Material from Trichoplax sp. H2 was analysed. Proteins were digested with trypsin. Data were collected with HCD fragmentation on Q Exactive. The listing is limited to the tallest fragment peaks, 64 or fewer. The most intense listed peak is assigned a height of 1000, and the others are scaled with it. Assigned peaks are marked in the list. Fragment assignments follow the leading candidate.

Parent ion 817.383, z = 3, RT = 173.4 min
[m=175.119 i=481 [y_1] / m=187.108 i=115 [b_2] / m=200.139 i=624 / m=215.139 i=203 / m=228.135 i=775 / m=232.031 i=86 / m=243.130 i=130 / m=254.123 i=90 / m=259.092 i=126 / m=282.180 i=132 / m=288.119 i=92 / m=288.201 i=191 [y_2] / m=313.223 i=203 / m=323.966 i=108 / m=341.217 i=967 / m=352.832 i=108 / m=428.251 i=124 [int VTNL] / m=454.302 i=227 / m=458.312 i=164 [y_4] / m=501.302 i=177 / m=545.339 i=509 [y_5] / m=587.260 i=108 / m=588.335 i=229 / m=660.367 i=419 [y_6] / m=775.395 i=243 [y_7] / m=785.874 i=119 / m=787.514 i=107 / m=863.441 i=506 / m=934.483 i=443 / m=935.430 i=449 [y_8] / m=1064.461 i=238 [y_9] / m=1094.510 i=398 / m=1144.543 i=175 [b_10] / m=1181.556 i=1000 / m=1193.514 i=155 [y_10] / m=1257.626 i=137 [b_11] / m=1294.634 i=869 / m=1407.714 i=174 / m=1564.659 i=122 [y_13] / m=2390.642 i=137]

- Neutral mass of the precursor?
  2449.127 Da = 3 × (m/z − 1.00728).

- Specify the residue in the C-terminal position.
  Arginine [R].

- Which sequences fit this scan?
  SVTNLDKQEEIEEC[Carbamidomethyl]DDSGILR
Assignment confidence: almost certain
Other candidates: none

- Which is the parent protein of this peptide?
  Anion exchange protein (TRIADDRAFT_54168, B3RRA8, Trichoplax adhaerens), residues 309 to 329.

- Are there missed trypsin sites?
  Yes, 1; the enzyme did not cut after K7.